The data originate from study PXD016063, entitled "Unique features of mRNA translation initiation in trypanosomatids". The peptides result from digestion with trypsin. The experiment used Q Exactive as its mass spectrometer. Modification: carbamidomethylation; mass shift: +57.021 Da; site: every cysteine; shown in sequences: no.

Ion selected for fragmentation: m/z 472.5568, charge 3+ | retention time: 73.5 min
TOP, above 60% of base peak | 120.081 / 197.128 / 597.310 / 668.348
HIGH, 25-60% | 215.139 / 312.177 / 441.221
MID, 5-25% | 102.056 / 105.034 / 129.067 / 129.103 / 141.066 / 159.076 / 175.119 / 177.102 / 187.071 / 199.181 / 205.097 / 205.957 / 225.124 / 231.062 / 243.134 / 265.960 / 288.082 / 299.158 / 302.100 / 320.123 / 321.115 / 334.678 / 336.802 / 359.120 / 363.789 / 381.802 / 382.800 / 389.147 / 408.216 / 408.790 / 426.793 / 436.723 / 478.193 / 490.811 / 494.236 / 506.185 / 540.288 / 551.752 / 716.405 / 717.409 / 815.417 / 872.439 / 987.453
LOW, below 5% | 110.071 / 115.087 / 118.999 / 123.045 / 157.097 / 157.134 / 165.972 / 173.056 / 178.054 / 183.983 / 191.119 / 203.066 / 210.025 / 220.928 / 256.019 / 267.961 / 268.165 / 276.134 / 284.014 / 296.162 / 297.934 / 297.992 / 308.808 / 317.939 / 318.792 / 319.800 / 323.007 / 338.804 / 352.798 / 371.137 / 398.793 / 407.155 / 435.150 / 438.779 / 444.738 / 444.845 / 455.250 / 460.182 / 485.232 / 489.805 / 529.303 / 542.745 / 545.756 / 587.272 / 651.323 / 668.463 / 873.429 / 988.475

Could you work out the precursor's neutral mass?
The calculation (m/z − 1.00728) × 3 returns 1414.649 Da.

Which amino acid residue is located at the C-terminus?
Arginine, i.e. R.

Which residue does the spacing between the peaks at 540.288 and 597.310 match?
Spacing 57.022 -> glycine (G), residue mass 57.021.

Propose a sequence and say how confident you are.
- ELADDGFAGVEHR (confidence 99%)

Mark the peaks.
mz,ion
175.119,y1
312.177,y2
441.221,y3
540.288,y4
597.310,y5
299.158,y5++
668.348,y6
334.678,y6++
815.417,y7
408.216,y7++
872.439,y8
436.723,y8++
494.236,y9++
551.752,y10++
587.272,y11++
243.134,b2
651.323,y6-NH3
485.232,y9-H2O++
542.745,y10-H2O++
225.124,b2-H2O
296.162,b3-H2O
102.056,a1
215.139,a2
129.067,int. AG
129.103,int. GV-CO
157.097,int. GV
159.076,int. AD-CO
173.056,int. DG
177.102,int. GF-CO
187.071,int. AD
203.066,int. DD-CO
205.097,int. GF
231.062,int. DD
276.134,int. GFA
288.082,int. DDG
302.100,int. ADD
320.123,int. DGF
359.120,int. ADDG
435.150,int. DDGF
110.071,Imm-H
120.081,Imm-F

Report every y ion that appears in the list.
y1, y2, y3, y4, y5, y6, y7, y8, y9, y10 and y11.